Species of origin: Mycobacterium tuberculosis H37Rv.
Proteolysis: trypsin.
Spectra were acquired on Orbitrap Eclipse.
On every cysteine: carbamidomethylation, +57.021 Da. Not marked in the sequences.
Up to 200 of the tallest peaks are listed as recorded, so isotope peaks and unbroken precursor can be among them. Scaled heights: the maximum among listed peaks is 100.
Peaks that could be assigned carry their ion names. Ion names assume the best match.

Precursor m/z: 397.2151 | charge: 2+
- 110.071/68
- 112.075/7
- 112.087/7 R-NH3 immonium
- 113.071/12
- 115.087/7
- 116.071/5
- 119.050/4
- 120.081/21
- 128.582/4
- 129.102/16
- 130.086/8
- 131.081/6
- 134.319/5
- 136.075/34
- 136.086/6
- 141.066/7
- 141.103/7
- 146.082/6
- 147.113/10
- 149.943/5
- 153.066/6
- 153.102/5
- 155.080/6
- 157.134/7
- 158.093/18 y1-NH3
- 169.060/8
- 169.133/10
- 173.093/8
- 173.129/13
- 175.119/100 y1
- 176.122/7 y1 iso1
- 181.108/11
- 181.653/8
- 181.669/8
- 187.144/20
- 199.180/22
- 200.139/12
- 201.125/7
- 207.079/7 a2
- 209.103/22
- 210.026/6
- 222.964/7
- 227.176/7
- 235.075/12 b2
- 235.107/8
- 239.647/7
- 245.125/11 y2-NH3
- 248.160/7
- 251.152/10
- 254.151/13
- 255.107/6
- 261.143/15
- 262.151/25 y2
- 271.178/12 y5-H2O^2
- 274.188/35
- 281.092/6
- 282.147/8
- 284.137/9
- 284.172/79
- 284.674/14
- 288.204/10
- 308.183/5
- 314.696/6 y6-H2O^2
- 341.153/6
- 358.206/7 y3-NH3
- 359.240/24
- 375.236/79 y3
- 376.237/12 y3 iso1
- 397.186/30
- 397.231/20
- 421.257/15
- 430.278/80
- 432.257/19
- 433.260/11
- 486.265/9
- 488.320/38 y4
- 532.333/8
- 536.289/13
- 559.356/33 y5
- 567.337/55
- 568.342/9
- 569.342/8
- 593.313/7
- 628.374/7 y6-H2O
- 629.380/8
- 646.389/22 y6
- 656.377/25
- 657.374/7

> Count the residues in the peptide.
It contains 7 residues.

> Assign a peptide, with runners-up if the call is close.
M[Oxidation]SALLSR
Assignment confidence: very high, 99%
Next best: none

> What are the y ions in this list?
y1, y2, y3, y4, y5 and y6.